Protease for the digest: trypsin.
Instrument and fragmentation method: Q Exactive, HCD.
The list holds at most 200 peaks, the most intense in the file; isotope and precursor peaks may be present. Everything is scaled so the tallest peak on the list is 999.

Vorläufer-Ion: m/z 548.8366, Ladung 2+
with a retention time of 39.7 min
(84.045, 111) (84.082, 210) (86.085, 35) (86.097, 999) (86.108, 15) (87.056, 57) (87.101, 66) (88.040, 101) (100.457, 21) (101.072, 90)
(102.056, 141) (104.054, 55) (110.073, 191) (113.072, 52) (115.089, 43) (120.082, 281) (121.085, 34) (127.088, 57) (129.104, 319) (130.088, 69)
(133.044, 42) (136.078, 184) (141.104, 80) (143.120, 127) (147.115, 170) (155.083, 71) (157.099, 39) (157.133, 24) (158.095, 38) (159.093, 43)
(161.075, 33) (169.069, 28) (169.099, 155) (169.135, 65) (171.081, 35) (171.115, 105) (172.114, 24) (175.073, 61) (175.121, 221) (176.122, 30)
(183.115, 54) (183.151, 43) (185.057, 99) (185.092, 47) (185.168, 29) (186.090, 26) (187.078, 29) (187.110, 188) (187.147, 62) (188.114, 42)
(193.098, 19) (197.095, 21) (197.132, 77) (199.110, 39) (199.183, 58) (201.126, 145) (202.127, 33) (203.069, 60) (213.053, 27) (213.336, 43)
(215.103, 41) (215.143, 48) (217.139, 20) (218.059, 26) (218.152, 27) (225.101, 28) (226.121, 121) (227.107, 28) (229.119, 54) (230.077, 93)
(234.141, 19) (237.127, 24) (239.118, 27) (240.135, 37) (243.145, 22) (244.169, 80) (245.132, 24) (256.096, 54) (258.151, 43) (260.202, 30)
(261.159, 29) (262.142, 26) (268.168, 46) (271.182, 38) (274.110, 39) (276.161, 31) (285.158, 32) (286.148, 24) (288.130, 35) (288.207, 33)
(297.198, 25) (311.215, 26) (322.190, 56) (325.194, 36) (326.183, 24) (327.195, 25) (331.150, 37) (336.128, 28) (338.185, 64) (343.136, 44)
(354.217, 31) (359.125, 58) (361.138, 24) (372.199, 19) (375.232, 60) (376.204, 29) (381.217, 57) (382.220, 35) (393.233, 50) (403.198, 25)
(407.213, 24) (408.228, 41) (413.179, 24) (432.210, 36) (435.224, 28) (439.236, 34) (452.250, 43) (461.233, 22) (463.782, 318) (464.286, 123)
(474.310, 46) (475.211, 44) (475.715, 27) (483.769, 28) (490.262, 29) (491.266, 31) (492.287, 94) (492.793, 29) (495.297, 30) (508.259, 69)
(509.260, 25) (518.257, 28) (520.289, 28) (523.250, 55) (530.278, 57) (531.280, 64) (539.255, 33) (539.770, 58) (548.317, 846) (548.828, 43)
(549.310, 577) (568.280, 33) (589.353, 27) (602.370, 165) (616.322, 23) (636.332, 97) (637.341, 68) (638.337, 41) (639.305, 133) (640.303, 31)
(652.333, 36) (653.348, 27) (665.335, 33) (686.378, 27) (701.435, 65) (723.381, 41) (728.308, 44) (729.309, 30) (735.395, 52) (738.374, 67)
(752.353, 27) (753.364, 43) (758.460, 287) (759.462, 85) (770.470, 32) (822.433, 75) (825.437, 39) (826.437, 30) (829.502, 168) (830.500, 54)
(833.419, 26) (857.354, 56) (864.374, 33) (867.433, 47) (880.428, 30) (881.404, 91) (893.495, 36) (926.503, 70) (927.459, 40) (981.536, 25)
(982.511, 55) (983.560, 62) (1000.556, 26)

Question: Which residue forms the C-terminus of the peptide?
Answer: It is arginine (R).

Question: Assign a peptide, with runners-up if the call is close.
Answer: {"LGPAGVQVSLR": "almost certain"}

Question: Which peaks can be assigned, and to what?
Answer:
175.12  y(1)
288.21  y(2)
375.23  y(3)
474.31  y(4)
602.37  y(5)
701.44  y(6)
758.46  y(7)
829.50  y(8)
463.78  y(9)²⁺
983.56  y(10)
492.29  y(10)²⁺
171.12  b(2)
268.17  b(3)
495.30  b(6)
158.10  y(1)-NH3
271.18  y(2)-NH3
483.77  y(10)-NH3²⁺
143.12  a(2)
226.12  int GPA
285.16  int GVQ
84.05  imm. Q-NH3
86.10  imm. L/I
101.07  imm. Q
87.10  imm. L/I iso1
176.12  y(1) iso1
464.29  y(9)²⁺ iso1
492.79  y(10)²⁺ iso1
759.46  y(7) iso1
830.50  y(8) iso1

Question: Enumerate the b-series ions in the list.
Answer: b2, b3 and b6.